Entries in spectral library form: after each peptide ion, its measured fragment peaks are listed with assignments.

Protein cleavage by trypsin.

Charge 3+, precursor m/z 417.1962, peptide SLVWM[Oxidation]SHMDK
173.129[100] a2+
442.278[22]
127.087[17]
147.113[16] y1+
129.103[16] y1-H2O+
201.124[15] b2+
130.087[14] y1-NH3+
120.081[14]
159.092[13] imm. W
700.312[12] y6-CH4SO+
764.310[12] y6+
110.072[10] imm. H
617.273[10] y5+
258.164[9]
87.056[9]
636.313[9]
432.228[7]
393.183[6] y3+
253.096[6]
435.183[6]
185.165[6]
187.087[6]
209.105[6]
132.081[5]
136.076[5]
286.155[5] int. VW
475.696[5] y7++
143.118[5]
572.320[5]
183.150[5]
536.308[5]
117.092[5]
89.061[5]
467.187[5] y7-NH3++
221.643[4]
736.422[4]
128.108[4]
170.061[4]
308.173[4]
950.382[4] y7+
389.240[4]
175.120[4]
262.141[4] y2+
210.026[4]
133.086[4]
204.135[4]
102.056[4]
530.240[4] y4+
267.116[3]
276.157[3]
621.399[3]
345.224[3]
130.066[3]
407.240[3]
607.346[3]
357.226[3]
101.072[3]
556.249[3]
201.107[2]
185.056[2]
378.167[2]
521.278[2]
232.140[2]
104.054[2] imm. M
Probability: 0.99

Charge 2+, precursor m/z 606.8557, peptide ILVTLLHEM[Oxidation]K
199.181[100] a2+
227.176[72] b2+
86.097[70] imm. L/I
887.466[36] y7+
986.535[32] y8+
560.250[21] y4+
922.537[19] y8-CH4SO+
673.334[17] y5+
823.467[17] y7-CH4SO+
493.771[15] y8++
786.419[12] y6+
550.313[9] y9++
294.148[9] y2+
110.072[8] imm. H
185.165[7] int. LV-CO
326.244[7] b3+
609.336[7] y5-CH4SO+
496.253[7] y4-CH4SO+
444.236[6] y7++
693.395[6]
201.124[6] int. VT
409.280[6] b4-H2O+
296.197[6] int. LVT-H2O
129.103[6] y1-H2O+
427.291[5] b4+
594.326[5]
722.420[5] y6-CH4SO+
423.190[4] y3+
405.179[4] y3-H2O+
147.113[4] y1+
84.081[4] imm. K-NH3
130.087[4] y1-NH3+
968.528[4] y8-H2O+
461.772[4] y8-CH4SO++
564.352[4]
574.857[3] precursor-CH4SO++
314.207[3] int. LVT
518.313[3] y9-CH4SO++
1099.601[3]
213.160[3] int. LV
522.364[3] b5-H2O+
423.297[3]
267.109[3] int. HE
328.223[3] int. TLL
187.144[3] int. TL-CO
399.298[2] a4+
919.551[2]
215.139[2] int. TL
465.281[2] int. TLLH
173.129[2] int. VT-CO
281.223[2]
310.211[2] int. TLL-H2O
380.194[2] int. LHE
341.182[2]
869.457[2] y7-H2O+
540.378[2] b5+
359.194[2] y3-CH4SO+
542.241[2] y4-H2O+
441.307[2]
493.277[2] int. LLHE
230.150[2] y2-CH4SO+
790.517[2] b7+
1035.611[2]
183.113[2] int. VT-H2O
Probability: 0.99

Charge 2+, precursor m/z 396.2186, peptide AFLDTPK
120.081[100] imm. F
191.118[87] a2+
244.166[44] y2+
86.097[16] imm. L/I
219.113[14] b2+
345.213[12] y3+
226.154[7] y2-H2O+
460.242[7] y4+
147.113[6] y1+
233.165[6]
573.323[6] y5+
282.990[5]
129.103[5] y1-H2O+
70.066[5] imm. P
84.081[5] imm. K-NH3
130.086[4] y1-NH3+
442.229[4] y4-H2O+
301.187[4]
229.118[2] int. LD
72.081[2]
327.205[2] y3-H2O+
102.056[1]
360.699[1] y6++
244.191[1]
401.110[1]
199.181[1]
Probability: 0.99

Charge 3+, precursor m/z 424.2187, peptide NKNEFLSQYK
120.081[100] imm. F
525.267[54] y4+
310.176[30] y2+
638.352[24] y5+
486.231[24] b4+
129.103[20] y1-H2O+
216.098[17] int. SQ
201.123[15] int. LS
173.092[14]
147.113[14] y1+
645.438[11]
633.299[10] b5+
136.076[9] imm. Y
243.146[9] b2+
102.056[8] imm. E
201.087[8]
130.086[7] y1-NH3+
619.322[7]
303.157[6]
294.643[6]
616.274[6] b5-NH3+
469.206[6] b4-NH3+
391.161[5] int. NEF
546.368[5]
421.210[5] y3-NH3+
311.176[5]
244.093[5] int. NE
620.338[5] y5-H2O+
253.130[5]
420.224[5] y3-H2O+
379.161[5] int. SQY
433.284[5]
155.081[4]
571.321[4]
101.071[4] imm. Q
226.119[4] b2-NH3+
88.040[4]
390.215[4]
438.233[4] y3+
175.087[4]
209.092[4]
357.189[4] b3+
400.181[3]
644.432[3]
382.172[2]
545.367[2]
292.165[2] y2-H2O+
217.107[2]
233.166[2]
529.237[2]
615.290[2] b5-H2O+
599.254[2]
103.054[2]
105.066[2]
468.222[2] b4-H2O+
530.229[2]
181.061[2]
183.113[2] int. LS-H2O
129.066[2]
113.071[2] b2-H2O++
458.238[2] a4+
285.638[2]
263.137[2] y4++
331.235[2]
Probability: 0.99

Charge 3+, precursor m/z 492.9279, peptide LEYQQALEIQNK
129.103[100] y1-H2O+
120.081[74]
728.366[74]
136.076[73] imm. Y
631.342[72] y5+
243.133[54] b2+
502.299[53] y4+
261.156[51] y2+
664.368[45]
298.140[44]
744.426[40] y6+
581.297[40]
215.139[36] a2+
318.690[36]
468.212[35]
227.103[34]
292.130[34]
147.113[30] y1+
372.188[29] y3-NH3+
642.326[27]
110.072[26]
539.319[24]
534.257[23] b4+
130.087[22] y1-NH3+
199.108[21]
207.113[20]
371.202[20] y3-H2O+
662.314[20] b5+
551.284[19]
183.149[19]
321.177[19]
454.231[19]
517.299[19]
577.285[18]
543.256[18]
389.216[18] y3+
749.455[18]
613.334[17] y5-H2O+
197.129[17]
682.391[16]
301.129[15]
733.347[15] b6+
244.131[15] y2-NH3+
406.200[14] b3+
404.214[14]
233.165[14]
522.292[14]
276.155[14]
353.185[14]
614.327[13]
258.146[13]
200.139[13]
645.271[12]
102.056[12] imm. E
420.187[12] int. YQQ
240.097[12]
583.318[12]
590.271[12]
755.411[12]
181.097[11]
129.066[11]
226.119[11]
242.150[11]
724.318[11]
Probability: 0.99